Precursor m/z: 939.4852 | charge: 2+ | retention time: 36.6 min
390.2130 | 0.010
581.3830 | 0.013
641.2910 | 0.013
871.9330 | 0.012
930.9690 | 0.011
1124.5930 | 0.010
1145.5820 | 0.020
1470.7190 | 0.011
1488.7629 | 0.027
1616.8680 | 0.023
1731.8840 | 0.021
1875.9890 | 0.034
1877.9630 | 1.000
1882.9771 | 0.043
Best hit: FNKPFVFLMIEQNTK plus a sodium ion in place of a proton (+21.982 Da), site not determined [40%]; something else [60%]
What each peak is: y5+ 641.2910; y9+ 1145.5820; y12+ 1488.7629; y13+ 1616.8680; b3+ 390.2130; b9+ 1124.5930; b14+ 1731.8840; y12-H2O+ 1470.7190; parent-NH3++ 930.9690; parent+ 1877.9630

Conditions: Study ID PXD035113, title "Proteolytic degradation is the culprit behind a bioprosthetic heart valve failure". Sample origin: Homo sapiens. Protease for the digest: trypsin. These spectra were measured on maXis.